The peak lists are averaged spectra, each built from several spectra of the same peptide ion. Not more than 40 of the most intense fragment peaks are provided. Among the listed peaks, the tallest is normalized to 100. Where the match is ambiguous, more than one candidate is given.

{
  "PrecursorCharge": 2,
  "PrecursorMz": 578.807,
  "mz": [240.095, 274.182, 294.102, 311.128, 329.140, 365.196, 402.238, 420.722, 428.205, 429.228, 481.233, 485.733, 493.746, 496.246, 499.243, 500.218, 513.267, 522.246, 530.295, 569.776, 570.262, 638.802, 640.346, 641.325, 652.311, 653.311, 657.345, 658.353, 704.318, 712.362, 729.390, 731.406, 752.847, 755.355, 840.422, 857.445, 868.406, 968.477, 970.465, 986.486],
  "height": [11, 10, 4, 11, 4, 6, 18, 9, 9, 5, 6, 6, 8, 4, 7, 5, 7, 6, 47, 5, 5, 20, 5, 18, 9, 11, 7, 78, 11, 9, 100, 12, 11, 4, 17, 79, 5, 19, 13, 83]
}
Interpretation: AVEQAQQQVR (99%)
Intensity explained: 78%; Bonds covered: 7 of 9
Assigned peaks: y2+ = 274.182, internal-EQA-H2O = 311.128, internal-EQA = 329.140, y6++ = 365.196, y3+ = 402.238, b4+ = 428.205, y7++ = 429.228, b5-H2O+ = 481.233, y8++ = 493.746, b5+ = 499.243, y4-NH3+ = 513.267, y4+ = 530.295, y5-NH3+ = 641.325, y5+ = 658.353, y6-NH3+ = 712.362, y6+ = 729.390, b7+ = 755.355, y7-NH3+ = 840.422, y7+ = 857.445, y8-H2O+ = 968.477, y8+ = 986.486

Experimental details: Species of origin: Zea mays. Fragmented using CID.